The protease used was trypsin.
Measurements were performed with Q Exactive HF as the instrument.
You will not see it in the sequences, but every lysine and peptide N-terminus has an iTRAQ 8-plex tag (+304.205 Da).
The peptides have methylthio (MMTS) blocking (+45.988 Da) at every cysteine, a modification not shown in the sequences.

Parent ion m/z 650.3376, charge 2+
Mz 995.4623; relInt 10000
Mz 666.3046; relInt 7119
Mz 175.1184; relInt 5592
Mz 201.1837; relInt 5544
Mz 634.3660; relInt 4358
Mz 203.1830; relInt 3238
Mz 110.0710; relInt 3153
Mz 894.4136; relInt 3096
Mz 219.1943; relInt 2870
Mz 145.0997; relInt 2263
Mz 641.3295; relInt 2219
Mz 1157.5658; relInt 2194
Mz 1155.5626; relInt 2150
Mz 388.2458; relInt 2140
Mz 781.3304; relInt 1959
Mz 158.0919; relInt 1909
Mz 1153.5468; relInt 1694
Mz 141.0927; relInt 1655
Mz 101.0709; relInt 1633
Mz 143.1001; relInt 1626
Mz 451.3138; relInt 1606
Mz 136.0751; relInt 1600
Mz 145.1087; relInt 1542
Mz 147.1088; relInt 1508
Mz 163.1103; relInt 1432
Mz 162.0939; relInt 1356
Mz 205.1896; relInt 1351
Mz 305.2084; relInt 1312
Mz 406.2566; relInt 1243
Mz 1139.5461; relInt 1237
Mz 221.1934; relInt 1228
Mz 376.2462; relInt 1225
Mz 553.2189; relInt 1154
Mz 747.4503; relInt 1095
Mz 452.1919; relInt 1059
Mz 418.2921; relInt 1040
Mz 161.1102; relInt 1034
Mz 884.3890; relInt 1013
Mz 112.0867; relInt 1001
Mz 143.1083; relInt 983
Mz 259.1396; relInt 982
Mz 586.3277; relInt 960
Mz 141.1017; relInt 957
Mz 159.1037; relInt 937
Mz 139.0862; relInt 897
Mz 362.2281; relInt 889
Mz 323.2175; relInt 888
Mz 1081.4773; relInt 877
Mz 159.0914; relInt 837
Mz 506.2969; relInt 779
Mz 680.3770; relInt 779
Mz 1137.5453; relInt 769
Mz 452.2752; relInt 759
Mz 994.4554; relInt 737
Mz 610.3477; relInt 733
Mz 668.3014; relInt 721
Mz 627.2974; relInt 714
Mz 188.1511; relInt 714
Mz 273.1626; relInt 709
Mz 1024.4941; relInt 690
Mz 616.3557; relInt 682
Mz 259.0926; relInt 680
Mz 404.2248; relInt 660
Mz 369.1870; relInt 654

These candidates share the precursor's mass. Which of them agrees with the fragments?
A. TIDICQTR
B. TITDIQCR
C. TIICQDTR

Option A: TIDICQTR.

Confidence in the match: 99%
Peak annotations: y(5)+ = 666.3046 | y(1)+ = 175.1184 | b(3)+ = 634.3660 | y(7)+ = 894.4136 | prec-H2O++ = 641.3295 | y(6)+ = 781.3304 | y(1)-NH3+ = 158.0919 | Imm-Q = 101.0709 | intact tag = 305.2084 | b(1)+ = 406.2566 | y(4)+ = 553.2189 | b(4)+ = 747.4503 | Imm-R-NH3 = 112.0867 | y(2)-NH3+ = 259.1396 | b(6)+ = 1024.4941 | b(3)-H2O+ = 616.3557 | y(3)+ = 404.2248